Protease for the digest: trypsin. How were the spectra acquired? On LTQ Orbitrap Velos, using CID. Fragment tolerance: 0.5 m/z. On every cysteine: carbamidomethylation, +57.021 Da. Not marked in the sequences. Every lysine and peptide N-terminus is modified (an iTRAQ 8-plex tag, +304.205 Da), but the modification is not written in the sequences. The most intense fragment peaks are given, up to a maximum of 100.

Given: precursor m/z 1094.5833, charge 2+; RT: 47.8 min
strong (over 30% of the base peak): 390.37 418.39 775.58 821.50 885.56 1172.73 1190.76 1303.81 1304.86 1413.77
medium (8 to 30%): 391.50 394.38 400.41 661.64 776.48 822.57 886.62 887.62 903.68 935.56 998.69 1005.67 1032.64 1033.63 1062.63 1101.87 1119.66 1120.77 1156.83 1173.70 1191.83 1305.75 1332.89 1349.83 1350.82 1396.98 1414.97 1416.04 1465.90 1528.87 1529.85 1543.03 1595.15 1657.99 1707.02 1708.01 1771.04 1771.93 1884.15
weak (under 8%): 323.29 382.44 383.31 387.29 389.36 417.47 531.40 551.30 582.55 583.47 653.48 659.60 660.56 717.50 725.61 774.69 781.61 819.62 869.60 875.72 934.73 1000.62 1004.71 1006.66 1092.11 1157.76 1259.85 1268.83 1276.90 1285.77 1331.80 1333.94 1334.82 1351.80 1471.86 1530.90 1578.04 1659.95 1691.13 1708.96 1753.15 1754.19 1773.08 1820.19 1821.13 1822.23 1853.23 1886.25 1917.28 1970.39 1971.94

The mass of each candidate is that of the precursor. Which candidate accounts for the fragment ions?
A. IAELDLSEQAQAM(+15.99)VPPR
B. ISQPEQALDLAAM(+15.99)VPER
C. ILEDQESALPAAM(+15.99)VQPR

The answer is C.

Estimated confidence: almost certain
Matched peaks: 383.31: y3-17, 390.37: a1, 400.41: y3, 418.39: b1, 531.40: b2, 660.56: b3, 717.50: y6, 775.58: b4, 776.48: b4 iso1, 875.72: a5, 885.56: y8, 903.68: b5, 998.69: y9, 1004.71: a6, 1032.64: b6, 1119.66: b7, 1120.77: b7 iso1, 1156.83: y11, 1157.76: y11 iso1, 1172.73: b8-18, 1190.76: b8, 1191.83: b8 iso1, 1303.81: b9, 1304.86: b9 iso1, 1413.77: y13, 1414.97: y13 iso1, 1471.86: b11, 1528.87: y14, 1529.85: y14 iso1, 1543.03: b12, 1657.99: y15, 1771.04: y16 or b14-18